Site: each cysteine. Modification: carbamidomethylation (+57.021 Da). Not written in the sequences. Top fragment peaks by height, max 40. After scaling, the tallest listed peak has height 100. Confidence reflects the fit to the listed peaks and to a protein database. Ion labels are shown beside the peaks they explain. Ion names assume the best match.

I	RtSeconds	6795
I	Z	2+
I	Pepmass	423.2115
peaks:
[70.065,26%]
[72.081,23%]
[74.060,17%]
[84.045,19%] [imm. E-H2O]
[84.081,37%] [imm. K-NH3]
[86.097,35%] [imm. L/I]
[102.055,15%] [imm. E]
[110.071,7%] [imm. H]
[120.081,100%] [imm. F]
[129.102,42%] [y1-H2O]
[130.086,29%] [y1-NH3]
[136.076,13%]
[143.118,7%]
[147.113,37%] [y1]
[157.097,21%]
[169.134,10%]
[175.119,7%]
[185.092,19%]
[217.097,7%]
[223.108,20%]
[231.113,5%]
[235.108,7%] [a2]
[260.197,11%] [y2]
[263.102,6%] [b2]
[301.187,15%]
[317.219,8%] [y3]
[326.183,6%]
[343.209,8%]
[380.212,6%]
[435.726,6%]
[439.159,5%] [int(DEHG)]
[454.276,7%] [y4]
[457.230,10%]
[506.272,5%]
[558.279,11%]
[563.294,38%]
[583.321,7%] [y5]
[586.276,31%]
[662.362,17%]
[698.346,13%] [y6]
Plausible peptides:
- FDEHGLK | 99%
Modifications: none
Theoretical neutral mass: 844.4079 Da
Precursor error: +0.6 ppm
Explained intensity: 54%
Bond coverage: 6 of 6
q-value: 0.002
Species: Helicobacter pylori
Neutral mass: 844.408 Da
Residues whose order the peaks leave open: none

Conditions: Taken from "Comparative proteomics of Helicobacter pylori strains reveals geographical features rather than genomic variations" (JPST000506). Recorded for this sample: organism: Helicobacter pylori. For digestion, trypsin was used.